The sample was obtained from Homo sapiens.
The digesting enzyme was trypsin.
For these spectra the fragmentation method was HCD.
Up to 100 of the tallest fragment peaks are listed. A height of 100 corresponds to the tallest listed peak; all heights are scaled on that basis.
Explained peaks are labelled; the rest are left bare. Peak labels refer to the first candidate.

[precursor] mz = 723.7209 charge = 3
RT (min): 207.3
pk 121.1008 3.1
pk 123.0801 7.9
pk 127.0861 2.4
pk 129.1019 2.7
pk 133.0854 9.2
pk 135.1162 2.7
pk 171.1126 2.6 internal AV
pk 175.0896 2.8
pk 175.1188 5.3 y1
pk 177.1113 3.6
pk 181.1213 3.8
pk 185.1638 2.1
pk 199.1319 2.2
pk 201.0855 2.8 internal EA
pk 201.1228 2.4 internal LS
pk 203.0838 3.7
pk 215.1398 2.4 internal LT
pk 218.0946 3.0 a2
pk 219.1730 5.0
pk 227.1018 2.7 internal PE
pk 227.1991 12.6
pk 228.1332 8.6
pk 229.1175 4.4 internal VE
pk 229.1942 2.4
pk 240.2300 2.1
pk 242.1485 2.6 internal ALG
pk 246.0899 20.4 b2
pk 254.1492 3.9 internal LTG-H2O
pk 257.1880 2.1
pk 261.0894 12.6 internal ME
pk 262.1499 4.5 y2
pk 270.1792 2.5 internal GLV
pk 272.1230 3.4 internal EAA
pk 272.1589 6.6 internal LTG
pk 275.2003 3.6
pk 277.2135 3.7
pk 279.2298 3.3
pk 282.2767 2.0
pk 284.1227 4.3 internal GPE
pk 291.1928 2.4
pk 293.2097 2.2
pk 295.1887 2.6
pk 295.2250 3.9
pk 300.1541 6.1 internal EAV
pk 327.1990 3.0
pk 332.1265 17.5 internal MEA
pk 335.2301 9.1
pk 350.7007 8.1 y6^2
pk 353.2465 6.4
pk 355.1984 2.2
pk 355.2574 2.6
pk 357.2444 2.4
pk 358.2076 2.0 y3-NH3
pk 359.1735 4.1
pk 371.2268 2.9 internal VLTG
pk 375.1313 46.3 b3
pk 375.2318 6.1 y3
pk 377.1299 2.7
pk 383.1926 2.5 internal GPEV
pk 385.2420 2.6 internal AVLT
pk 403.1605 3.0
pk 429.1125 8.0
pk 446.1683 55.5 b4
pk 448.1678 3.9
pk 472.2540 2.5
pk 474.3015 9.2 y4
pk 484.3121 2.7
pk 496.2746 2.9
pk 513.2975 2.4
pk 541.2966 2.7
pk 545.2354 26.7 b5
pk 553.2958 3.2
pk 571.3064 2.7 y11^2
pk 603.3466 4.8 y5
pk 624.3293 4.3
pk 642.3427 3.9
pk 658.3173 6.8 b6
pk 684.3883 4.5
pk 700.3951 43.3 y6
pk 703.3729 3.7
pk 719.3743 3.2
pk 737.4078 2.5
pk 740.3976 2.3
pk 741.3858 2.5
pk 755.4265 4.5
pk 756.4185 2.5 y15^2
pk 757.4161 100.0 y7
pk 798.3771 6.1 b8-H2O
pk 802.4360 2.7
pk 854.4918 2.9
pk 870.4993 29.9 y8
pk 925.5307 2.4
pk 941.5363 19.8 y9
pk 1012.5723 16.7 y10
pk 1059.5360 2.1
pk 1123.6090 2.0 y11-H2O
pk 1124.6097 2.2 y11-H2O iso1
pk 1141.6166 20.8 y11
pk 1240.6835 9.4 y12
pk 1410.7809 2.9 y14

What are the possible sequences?
(carb)-AMEAVLTGLVEAALGPEVLSR (confident, 99%)

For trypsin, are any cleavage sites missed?
No, none.

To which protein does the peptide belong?
Telomere length regulation protein TEL2 homolog (TELO2, Q9Y4R8), residues 263 to 283.